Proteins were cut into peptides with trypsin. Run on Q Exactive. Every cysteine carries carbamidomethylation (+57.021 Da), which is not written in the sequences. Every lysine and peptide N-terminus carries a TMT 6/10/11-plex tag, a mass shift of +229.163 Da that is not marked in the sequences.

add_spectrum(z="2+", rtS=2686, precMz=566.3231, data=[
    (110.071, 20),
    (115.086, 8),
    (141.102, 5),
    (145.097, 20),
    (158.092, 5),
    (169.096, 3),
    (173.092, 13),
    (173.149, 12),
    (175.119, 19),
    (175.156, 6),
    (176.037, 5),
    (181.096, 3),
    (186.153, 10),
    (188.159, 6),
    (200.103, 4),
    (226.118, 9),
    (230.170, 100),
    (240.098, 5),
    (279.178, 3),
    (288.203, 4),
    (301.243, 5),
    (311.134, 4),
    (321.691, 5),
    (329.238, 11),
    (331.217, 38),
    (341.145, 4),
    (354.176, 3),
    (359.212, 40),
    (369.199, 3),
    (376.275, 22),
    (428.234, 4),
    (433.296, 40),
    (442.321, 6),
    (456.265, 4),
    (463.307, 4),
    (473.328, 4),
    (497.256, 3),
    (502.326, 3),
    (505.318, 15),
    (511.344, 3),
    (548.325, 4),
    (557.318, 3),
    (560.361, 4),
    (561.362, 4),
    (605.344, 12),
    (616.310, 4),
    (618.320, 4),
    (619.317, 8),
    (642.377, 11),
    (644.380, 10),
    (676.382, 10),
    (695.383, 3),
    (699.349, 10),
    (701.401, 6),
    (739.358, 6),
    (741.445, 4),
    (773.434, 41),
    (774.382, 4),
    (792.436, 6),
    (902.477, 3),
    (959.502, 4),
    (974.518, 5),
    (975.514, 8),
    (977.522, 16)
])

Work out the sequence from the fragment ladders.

For precursor m/z 566.3231 and charge 2+: neutral mass 1130.632 Da.

y ions read from the C-terminal end; the starting point is water plus a proton (19.018):
y1 376.275: +357.257 = K(+229.16)
y2 433.296: +57.021 = G
y3 548.325: +115.029 = D
y4 605.344: +57.019 = G
y5 676.382: +71.038 = A
y6 773.434: +97.052 = P
Step from the last y ion to MH+: 358.20 = E with the terminal +229.16

b ladder, starting at 1.007 for a proton, read from the N-terminus:
b1 359.212: +358.205 = E with the terminal +229.16
b2 456.265: +97.053 = P
b 699.349: +243.084 = a gap consistent with D + Q, or E + N, or G + W
Subtracting water and the last b ion from MH+: 414.28 = a gap consistent with G + K(+229.16)

The matched peptide reads EPAGDGK and has a calculated mass of 1130.634 Da.

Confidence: 0.99
Fragment matches:
376.275,y1
433.296,y2
548.325,y3
605.344,y4
676.382,y5
773.434,y6
359.212,b1
456.265,b2
699.349,b5
331.217,a1
557.318,precursor-H2O(2+)
226.118,int(PAG)
341.145,int(PAGD)
230.170,tag ion
Likely interfering peptide: VISDGEQGGQQGHR, 3+, precursor 566.29. Ions: y1 175.119, y3 369.199, b2 442.321, y4 497.256, b4 644.380, b5 701.401, y7 739.358